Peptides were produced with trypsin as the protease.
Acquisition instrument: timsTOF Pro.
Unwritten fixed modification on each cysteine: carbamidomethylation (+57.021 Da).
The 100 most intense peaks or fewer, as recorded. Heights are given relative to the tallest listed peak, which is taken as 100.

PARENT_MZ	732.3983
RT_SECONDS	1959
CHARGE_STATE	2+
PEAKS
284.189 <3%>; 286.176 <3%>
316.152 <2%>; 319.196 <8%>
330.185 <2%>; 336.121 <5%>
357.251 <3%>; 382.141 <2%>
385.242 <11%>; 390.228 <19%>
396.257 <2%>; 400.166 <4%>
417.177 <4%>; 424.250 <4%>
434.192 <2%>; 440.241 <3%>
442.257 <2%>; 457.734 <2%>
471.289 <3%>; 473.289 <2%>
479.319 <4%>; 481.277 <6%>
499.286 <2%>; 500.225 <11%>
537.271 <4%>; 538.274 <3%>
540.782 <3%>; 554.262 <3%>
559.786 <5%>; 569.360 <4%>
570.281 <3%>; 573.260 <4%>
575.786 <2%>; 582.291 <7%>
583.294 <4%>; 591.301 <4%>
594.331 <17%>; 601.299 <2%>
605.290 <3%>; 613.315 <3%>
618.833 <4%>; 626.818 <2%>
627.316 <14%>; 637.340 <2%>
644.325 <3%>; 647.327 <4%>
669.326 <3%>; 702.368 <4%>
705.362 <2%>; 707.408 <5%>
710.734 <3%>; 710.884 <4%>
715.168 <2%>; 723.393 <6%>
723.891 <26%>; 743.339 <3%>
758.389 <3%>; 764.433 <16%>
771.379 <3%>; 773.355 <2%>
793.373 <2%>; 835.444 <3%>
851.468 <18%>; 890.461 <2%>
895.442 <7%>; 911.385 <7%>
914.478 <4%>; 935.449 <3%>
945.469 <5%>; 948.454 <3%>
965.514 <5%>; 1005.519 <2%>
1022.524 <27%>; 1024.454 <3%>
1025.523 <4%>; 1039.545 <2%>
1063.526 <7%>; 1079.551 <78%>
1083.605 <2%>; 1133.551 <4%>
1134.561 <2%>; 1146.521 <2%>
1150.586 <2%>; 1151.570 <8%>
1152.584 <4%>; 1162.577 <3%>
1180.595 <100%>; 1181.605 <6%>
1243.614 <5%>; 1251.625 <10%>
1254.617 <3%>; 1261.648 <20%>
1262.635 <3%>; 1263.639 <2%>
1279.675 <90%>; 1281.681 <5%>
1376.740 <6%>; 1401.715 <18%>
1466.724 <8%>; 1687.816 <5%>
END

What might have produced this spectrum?
AIVTGGNSGLGFATAK (prob. 99%)

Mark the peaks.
[(319.20, "y3"), (390.23, "y4"), (594.33, "y6"), (707.41, "y7"), (764.43, "y8"), (851.47, "y9"), (965.51, "y10"), (1022.52, "y11"), (1079.55, "y12"), (1180.60, "y13"), (1279.68, "y14"), (385.24, "b4"), (442.26, "b5"), (499.29, "b6"), (1005.52, "y11-NH3"), (1162.58, "y13-H2O"), (582.29, "y13-NH3^2"), (1261.65, "y14-H2O"), (1262.64, "y14-NH3"), (424.25, "b5-H2O"), (481.28, "b6-H2O"), (357.25, "a4"), (471.29, "a6"), (723.39, "parent-H2O^2"), (723.89, "parent-NH3^2"), (1181.61, "y13 13C"), (1263.64, "y14-NH3 13C")]

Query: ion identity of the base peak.
m/z 1180.595: y13, the last 13 residues (TGGNSGLGFATAK), charge 1+.

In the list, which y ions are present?
y3, y4, y6, y7, y8, y9, y10, y11, y12, y13 and y14.

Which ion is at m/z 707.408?
m/z 707.408 is assigned as y7, that is, the last 7 residues (LGFATAK), charge 1+.